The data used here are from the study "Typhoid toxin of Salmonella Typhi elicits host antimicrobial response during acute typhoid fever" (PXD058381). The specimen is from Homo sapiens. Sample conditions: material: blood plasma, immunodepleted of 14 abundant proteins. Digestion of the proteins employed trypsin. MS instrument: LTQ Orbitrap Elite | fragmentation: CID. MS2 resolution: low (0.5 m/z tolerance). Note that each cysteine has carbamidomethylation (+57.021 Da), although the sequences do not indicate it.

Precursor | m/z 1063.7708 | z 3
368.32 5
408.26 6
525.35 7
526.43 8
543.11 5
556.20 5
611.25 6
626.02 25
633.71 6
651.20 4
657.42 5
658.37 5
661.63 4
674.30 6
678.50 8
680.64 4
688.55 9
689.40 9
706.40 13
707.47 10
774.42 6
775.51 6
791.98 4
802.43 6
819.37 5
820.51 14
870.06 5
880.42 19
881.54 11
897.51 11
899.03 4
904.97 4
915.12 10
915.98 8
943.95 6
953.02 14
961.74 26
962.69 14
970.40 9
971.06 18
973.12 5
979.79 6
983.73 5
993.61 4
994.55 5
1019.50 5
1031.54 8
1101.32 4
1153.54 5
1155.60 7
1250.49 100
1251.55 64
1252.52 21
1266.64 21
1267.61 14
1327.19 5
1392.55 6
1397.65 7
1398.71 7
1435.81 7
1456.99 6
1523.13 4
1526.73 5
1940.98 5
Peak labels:
651.20  y5
880.42  y7 +ND
993.61  y8 +I
1250.49  y10 +PC
626.02  y10^2
1435.81  y12 +GQ
775.51  y13^2 +N
658.37  b5
1397.65  b11
1526.73  b12 +E
970.40  b16^2
1155.60  b19^2 +PCI
1456.99  b24^2
525.35  b4-H2O
526.43  b4-NH3
961.74  b16-H2O^2
1266.64  b10 or y21^2
881.54  y7 13C
1251.55  y10 13C
1398.71  b11 13C
Leading candidate: RQEEDCTFSIMENNGQPCINDDEEMK 0.99
Mods: only the fixed ones
Formula: C126H197N37O52S4
Calculated mass: 3188.2791 Da
Precursor mass error: +3.6 ppm
Share of listed intensity explained: 51%
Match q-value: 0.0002
Observed mass: 3188.291 Da
Residues the ladder does not order: R1-D5, C6-M11, G15-Q16, P17-C18, N20-D21, D22-E24, M25-K26